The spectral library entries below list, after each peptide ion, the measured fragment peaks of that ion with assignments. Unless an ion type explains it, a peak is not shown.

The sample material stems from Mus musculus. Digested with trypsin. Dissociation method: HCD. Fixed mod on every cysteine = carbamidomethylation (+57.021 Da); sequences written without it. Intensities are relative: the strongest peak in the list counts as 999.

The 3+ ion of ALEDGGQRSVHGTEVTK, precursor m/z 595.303
mass=157.134; ab=999; ann=a2
mass=185.128; ab=305; ann=b2
mass=110.072; ab=250; ann=imm H
mass=129.102; ab=248; ann=y1-H2O
mass=248.160; ab=201; ann=y2
mass=147.113; ab=173; ann=y1
mass=800.389; ab=159; ann=y15++
mass=130.086; ab=143; ann=y1-NH3
mass=678.353; ab=112; ann=y13++
mass=735.868; ab=110; ann=y14++
mass=634.340; ab=80; ann=y6
mass=347.229; ab=73; ann=y3
mass=791.385; ab=70; ann=y15-H2O++
mass=215.139; ab=69; ann=LE-CO internal
mass=230.150; ab=69; ann=y2-H2O
mass=270.108; ab=69; ann=GTE-H2O internal
mass=771.398; ab=64; ann=y7
mass=102.055; ab=59; ann=imm E
mass=288.119; ab=58; ann=GTE internal
mass=386.204; ab=42; ann=y7++
mass=476.272; ab=39; ann=y4
mass=195.088; ab=39; ann=HG internal
mass=425.178; ab=36; ann=HGTE internal
mass=243.134; ab=35; ann=LE internal
Estimated probability: 99%

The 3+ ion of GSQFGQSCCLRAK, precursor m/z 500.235
mass=101.071; ab=999; ann=imm Q
mass=120.081; ab=803; ann=imm F
mass=129.102; ab=616; ann=y1-H2O
mass=894.428; ab=541; ann=y7
mass=647.365; ab=374; ann=y5
mass=147.113; ab=321; ann=y1
mass=807.396; ab=256; ann=y6
mass=117.066; ab=248; ann=a2
mass=130.086; ab=245; ann=y1-NH3
mass=186.087; ab=230; ann=GQ internal
mass=145.061; ab=228; ann=b2
mass=374.251; ab=209; ann=y3
mass=127.050; ab=203; ann=b2-H2O
mass=540.258; ab=196; ann=y9++
mass=133.043; ab=188; ann=imm C(cam)
mass=487.335; ab=184; ann=y4
mass=503.235; ab=164; ann=y8-NH3++
mass=218.150; ab=156; ann=y2
mass=447.717; ab=147; ann=y7++
mass=255.109; ab=146; ann=b3-H2O
mass=333.155; ab=134; ann=QFG internal
mass=613.792; ab=106; ann=y10++
mass=531.745; ab=97; ann=y9-NH3++
Estimated probability: 99%